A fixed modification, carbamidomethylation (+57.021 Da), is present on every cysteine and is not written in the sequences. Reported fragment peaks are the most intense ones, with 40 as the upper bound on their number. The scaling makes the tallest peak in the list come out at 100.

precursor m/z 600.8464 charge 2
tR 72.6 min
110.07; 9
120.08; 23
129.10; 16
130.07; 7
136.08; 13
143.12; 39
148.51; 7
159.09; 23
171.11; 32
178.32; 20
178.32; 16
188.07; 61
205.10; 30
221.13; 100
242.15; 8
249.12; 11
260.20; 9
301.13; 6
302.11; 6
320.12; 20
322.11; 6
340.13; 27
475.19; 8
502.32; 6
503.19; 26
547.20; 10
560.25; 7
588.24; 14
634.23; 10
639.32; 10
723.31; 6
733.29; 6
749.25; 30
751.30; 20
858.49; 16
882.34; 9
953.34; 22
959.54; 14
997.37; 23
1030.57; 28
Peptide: AVATGDALLEKL
Estimated confidence: fairly confident
Modifications: none; Precursor mass error: +1.7 ppm; Intensity explained: 20%; Cleavages seen: 5 of 11; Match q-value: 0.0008; Protein match: Galectin-3-binding protein (LGALS3BP, Q08380); Location: 267-278; Neutral mass: 1199.678 Da
Fragment assignments: 143.12: a2; 171.11: b2; 1030.57: y10; 858.49: y8; 959.54: y9; 260.20: y2; 242.15: b3; 502.32: y4

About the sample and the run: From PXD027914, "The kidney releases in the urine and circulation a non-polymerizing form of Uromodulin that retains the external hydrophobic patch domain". The sample is from Homo sapiens. For digestion, chymotrypsin was used. Method used for fragmentation: HCD.